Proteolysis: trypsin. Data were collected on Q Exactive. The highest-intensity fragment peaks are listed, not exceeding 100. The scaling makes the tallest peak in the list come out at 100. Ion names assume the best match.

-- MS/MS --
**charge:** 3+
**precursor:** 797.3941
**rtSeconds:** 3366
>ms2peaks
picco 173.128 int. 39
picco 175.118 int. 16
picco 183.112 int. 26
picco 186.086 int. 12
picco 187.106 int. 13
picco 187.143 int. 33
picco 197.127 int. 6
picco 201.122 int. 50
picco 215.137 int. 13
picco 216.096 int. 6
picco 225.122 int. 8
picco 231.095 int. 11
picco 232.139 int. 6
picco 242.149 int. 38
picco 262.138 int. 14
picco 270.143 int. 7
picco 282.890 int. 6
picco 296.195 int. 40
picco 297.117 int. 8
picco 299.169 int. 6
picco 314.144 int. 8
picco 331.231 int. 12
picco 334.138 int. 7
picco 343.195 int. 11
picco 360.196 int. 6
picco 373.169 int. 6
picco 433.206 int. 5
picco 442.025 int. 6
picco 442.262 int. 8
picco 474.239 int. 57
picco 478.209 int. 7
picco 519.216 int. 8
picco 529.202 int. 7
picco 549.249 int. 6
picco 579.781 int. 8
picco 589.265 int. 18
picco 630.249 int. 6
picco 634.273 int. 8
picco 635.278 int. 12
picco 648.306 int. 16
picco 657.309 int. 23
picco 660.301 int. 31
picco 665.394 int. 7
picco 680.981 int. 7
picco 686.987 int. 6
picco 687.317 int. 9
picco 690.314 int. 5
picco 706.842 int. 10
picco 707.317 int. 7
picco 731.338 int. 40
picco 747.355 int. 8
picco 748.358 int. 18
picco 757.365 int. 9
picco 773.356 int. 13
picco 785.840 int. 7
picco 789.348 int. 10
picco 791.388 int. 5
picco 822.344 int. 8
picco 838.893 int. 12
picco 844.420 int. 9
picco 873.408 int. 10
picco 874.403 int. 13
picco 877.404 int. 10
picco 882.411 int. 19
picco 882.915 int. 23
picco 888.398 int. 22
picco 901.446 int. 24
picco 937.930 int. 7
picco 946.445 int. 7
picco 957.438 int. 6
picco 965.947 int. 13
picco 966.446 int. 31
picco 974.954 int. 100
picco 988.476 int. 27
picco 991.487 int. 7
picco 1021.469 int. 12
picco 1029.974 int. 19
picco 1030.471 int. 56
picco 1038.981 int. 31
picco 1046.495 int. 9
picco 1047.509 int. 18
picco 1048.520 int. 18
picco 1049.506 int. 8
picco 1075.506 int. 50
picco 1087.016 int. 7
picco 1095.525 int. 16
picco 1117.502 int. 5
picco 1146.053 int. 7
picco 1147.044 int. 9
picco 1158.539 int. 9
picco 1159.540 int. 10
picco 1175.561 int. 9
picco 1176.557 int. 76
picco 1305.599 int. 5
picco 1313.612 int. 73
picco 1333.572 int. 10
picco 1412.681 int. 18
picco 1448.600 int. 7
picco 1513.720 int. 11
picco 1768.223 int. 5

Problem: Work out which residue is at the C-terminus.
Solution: That is arginine (R).

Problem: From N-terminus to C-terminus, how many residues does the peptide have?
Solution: 23 residues in total.

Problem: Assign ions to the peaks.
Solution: y1 175.118 | y2 232.139 | y3 360.196 | y4 474.239 | y5 589.265 | y6 660.301 | y7 731.338 | y8 844.420 | y9 901.446 | y10 988.476 | y11 1075.506 | y12 1176.557 | y13 1313.612 | y13^2 657.309 | y14 1412.681 | y14^2 706.842 | y15 1513.720 | y15^2 757.365 | y16^2 838.893 | y17^2 882.411 | y18^2 946.445 | y19^2 974.954 | y20^2 1038.981 | y21^2 1095.525 | y22^2 1146.053 | b2 201.122 | b4 442.262 | y12-18 1158.539 | y12-18^2 579.781 | y13-18^2 648.306 | y15-18^2 748.358 | y17-18^2 873.408 | y18-17^2 937.930 | y19-18^2 965.947 | y19-17^2 966.446 | y20-18^2 1029.974 | y20-17^2 1030.471 | y21-17^2 1087.016 | b2-18 183.112 | b3-18 296.195 | a2 173.128 | prec-18^3 791.388 | internal QG 186.086 | internal TI-28 187.143 | internal TI-18 197.127 | internal TI 215.137 | internal QS 216.096 | internal IQ 242.149 | internal IQG 299.169 | internal QGQ 314.144 | internal TIQ 343.195 | y17^2 iso1 882.915 | y12-18 iso1 1159.540

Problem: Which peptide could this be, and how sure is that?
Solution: VTIQGQSYTVHTSSGLAADNQGR, 0.99